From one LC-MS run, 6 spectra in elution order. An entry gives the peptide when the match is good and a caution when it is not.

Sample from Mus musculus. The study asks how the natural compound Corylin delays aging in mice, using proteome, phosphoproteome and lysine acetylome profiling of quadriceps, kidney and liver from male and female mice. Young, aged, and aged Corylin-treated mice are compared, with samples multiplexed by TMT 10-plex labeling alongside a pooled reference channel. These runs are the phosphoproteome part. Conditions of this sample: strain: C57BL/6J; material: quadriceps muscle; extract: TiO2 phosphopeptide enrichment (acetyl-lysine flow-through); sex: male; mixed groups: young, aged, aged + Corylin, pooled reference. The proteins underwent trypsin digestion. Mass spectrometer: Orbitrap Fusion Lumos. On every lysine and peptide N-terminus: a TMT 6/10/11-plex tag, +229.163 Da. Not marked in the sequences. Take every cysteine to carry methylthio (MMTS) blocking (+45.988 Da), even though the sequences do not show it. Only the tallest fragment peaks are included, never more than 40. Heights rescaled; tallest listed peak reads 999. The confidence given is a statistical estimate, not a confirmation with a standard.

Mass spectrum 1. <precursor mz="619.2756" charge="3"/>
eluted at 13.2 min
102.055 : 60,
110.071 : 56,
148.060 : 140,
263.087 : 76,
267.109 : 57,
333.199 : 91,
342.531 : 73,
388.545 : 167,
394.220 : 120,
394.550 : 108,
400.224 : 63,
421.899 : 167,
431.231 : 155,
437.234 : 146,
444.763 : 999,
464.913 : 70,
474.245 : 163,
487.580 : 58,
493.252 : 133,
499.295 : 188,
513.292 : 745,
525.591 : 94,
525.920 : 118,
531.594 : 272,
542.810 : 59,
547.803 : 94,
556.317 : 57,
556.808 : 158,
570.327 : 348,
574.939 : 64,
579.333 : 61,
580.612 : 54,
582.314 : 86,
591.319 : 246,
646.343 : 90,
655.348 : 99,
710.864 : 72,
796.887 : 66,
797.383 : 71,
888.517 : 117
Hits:
- KEGDHSS(ph)QEGDE (65%)
- KEGDHS(ph)SQEGDE (30%)
These differ only in where the modification sits.
Taxon: Mus musculus; Precursor neutral mass: 1854.805 Da
Fragment matches, taking the likeliest candidate:
- b4++, 444.763
- b5++, 513.292
- b7-H3PO4++, 591.319
- b6++, 556.808
- y1, 148.060
- b4, 888.517
- b8-H3PO4++, 655.348
- b6-H2O++, 547.803
- y2, 263.087
- immonium E, 102.055
- immonium H, 110.071

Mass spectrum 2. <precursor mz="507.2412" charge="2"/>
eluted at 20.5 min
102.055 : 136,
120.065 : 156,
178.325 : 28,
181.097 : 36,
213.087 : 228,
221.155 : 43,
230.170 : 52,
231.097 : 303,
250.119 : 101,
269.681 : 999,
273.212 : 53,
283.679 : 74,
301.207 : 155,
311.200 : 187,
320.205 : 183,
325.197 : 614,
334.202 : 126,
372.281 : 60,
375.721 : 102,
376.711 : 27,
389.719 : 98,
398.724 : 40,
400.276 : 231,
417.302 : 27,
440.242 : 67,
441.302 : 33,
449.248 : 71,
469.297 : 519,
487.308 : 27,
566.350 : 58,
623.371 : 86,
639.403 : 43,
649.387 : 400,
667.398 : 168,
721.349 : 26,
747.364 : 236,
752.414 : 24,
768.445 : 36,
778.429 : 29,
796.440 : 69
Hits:
- AVS(ph)PTET (98%)
Taxon: Mus musculus; Precursor neutral mass: 1012.468 Da
Fragment matches:
- b3-H3PO4, 469.297
- y2-H2O, 231.097
- b5-H2O, 747.364
- b2, 400.276
- b5-H3PO4, 667.398
- y1, 120.065
- b1, 301.207
- y1-H2O, 102.055
- b6-H3PO4, 796.440
- a2, 372.281
- b4-H3PO4, 566.350
- a1, 273.212
- whole tag, 230.170

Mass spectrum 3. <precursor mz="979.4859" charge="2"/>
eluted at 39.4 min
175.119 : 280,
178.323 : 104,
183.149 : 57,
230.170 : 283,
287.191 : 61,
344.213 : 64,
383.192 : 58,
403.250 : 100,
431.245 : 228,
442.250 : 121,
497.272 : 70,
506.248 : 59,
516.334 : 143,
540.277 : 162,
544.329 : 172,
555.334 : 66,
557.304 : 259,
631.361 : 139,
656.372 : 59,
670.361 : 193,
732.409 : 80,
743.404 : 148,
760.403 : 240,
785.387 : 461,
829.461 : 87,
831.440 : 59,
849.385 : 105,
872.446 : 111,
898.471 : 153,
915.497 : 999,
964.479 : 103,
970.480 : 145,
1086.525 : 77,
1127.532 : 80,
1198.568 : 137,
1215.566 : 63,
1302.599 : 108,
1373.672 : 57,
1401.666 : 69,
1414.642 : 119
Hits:
- GGSISEAS(-h2o)GEESVPLGDR (75%)
- GGSISEASGE(-h2o)ESVPLGDR (10%)
These differ only in where the modification sits.
Taxon: Mus musculus; Precursor neutral mass: 1956.957 Da
Fragment matches, taking the likeliest candidate:
- whole tag, 230.170
- y1, 175.119
- y5, 557.304
- b6, 760.403
- b3, 431.245
- b4, 544.329
- y5-NH3, 540.277
- y7, 743.404
- precursor-H2O++, 970.480
- a4, 516.334
- b5, 631.361
- y12, 1198.568
- y14, 1414.642
- y8, 872.446
- b12, 1302.599
- a3, 403.250
- a6, 732.409
- y11, 1127.532
- b10, 1086.525
- b13, 1401.666
- b2, 344.213
- b11, 1215.566
- b1, 287.191
- b7, 831.440
- y6, 656.372
- int PLGD, 383.192
- a13, 1373.672

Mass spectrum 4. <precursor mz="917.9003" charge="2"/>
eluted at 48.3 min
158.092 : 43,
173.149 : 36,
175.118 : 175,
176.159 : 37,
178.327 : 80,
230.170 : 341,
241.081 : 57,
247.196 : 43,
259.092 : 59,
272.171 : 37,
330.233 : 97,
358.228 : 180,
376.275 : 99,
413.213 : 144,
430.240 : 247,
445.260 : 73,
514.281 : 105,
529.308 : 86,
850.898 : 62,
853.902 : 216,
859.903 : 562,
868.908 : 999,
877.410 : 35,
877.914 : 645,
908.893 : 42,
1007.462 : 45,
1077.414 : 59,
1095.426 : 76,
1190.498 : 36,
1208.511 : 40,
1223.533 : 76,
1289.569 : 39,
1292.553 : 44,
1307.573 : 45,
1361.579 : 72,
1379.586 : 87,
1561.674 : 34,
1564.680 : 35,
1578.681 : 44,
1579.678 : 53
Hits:
- QSSS(ph)EQ(deam)CSIVPSAR (85%)
Taxon: Mus musculus; Precursor neutral mass: 1833.786 Da
Fragment matches:
- precursor-H3PO4++, 868.908
- whole tag, 230.170
- y4, 430.240
- b1, 358.228
- y1, 175.118
- y4-NH3, 413.213
- b3-H2O, 514.281
- a1, 330.233
- y13-H3PO4, 1379.586
- y5, 529.308
- b8-H3PO4, 1095.426
- b2, 445.260
- int EQ(deam), 259.092
- int EQ(deam)-H2O, 241.081
- y9, 1007.462
- b10-H3PO4, 1307.573
- y12-H3PO4, 1292.553
- y1-NH3, 158.092
- precursor-H2O++, 908.893
- b9-H3PO4, 1208.511

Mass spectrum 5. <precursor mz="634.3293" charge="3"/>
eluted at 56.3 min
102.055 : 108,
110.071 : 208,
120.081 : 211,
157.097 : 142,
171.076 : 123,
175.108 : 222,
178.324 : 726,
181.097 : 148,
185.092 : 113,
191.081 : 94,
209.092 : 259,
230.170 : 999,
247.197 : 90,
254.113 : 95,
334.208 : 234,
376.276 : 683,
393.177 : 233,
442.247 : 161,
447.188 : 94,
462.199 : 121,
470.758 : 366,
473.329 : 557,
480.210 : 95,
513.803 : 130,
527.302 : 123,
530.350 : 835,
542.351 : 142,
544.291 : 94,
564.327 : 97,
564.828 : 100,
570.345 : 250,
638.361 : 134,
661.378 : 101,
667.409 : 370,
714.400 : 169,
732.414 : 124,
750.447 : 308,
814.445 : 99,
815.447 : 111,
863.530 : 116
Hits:
- TS(ph)EFTVLM(ox)HGPK (75%)
- T(ph)SEFTVLM(ox)HGPK (20%)
These differ only in where the modification sits.
Taxon: Mus musculus; Precursor neutral mass: 1899.966 Da
Fragment matches, taking the likeliest candidate:
- whole tag, 230.170
- y3, 530.350
- y1, 376.276
- y2, 473.329
- y4, 667.409
- y5-CH4SO, 750.447
- y4++, 334.208
- immonium F, 120.081
- immonium H, 110.071
- y7++, 513.803
- y6-CH4SO, 863.530
- immonium E, 102.055
- y8++ M+1, 564.828
- y5, 814.445
- y8++, 564.327
- b2-H2O, 480.210

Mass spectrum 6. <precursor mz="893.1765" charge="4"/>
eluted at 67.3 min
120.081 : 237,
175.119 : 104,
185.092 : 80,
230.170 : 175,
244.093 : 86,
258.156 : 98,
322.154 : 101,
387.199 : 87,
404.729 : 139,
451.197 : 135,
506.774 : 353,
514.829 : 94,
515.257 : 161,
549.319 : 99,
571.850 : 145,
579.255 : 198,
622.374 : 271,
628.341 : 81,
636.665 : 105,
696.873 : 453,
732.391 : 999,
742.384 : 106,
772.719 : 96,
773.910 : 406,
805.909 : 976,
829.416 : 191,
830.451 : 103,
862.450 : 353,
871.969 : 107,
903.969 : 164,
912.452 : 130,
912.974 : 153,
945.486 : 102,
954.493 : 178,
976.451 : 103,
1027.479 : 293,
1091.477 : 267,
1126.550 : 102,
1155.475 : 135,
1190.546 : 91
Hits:
- LKEAQNTCAM(ox)LTTFNEVDMSNIQEM(diox)R (20%)
- LKEAQNTCAM(ox)LTTFNEVDM(diox)SNIQEMR (15%)
These differ only in where the modification sits.
Precursor neutral mass: 3568.677 Da
Fragment matches, taking the likeliest candidate:
- b9++, 732.391
- b10++, 805.909
- b8++, 696.873
- b11++, 862.450
- b7++, 622.374
- immonium F, 120.081
- b13-H2O++, 954.493
- whole tag, 230.170
- b12-H2O++, 903.969
- b12++, 912.974
- b6++, 571.850
- y9, 1155.475
- y1, 175.119
- b5++, 514.829
- int NE, 244.093